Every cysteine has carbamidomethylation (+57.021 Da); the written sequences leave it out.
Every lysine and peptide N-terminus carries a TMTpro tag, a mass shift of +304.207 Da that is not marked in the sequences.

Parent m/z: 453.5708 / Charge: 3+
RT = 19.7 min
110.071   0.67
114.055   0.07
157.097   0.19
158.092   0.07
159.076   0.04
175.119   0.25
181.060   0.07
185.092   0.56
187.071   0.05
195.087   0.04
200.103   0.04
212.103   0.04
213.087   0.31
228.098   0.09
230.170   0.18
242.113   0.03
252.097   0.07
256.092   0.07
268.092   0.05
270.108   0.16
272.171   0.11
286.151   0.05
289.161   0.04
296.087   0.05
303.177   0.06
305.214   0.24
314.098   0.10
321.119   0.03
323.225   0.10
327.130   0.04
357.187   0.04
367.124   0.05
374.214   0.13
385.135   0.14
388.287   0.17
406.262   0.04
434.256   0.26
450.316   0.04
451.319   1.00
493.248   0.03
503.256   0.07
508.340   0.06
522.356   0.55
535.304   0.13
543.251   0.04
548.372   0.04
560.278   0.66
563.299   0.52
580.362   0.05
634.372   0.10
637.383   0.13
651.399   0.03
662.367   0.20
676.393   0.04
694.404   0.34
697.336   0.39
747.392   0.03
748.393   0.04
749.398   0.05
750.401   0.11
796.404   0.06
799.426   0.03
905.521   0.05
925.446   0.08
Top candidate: EEVHGEAQR - 99%
Chemical formula: C50[13C]7H92N16[15N]2O20; Calculated monoisotopic mass: 1357.6911 Da; Precursor mass error: -0.4 ppm; Matched intensity: 45%; Bond coverage: 8 of 8; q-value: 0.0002; Taxon: Mus musculus; Precursor neutral mass: 1357.691 Da; Residues the ladder does not order: none
Peak labels:
y1: 175.119
y2: 303.177
y3: 374.214
y4: 503.256
y5: 560.278
y6: 697.336
y7: 796.404
y8: 925.446
b1: 434.256
b2: 563.299
b3: 662.367
b4: 799.426
b6 2+: 493.248
y1-NH3: 158.092
y2-NH3: 286.151
y3-NH3: 357.187
y5-NH3: 543.251
a1: 406.262
a2: 535.304
a3: 634.372
int. GE-CO: 159.076
int. GE: 187.071
int. HG: 195.087
int. AQ: 200.103
imm(H): 110.071
cleaved tag: 305.214

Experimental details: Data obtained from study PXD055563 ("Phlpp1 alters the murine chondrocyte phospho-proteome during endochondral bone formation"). The sample derives from Mus musculus. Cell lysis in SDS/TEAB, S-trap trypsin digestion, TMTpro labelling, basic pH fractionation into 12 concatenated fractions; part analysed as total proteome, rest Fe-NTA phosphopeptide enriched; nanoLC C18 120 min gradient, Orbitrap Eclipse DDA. Sample conditions: material: chondrocytes; extract: total protein (unenriched); fraction: 03. Enzyme used for proteolysis: trypsin.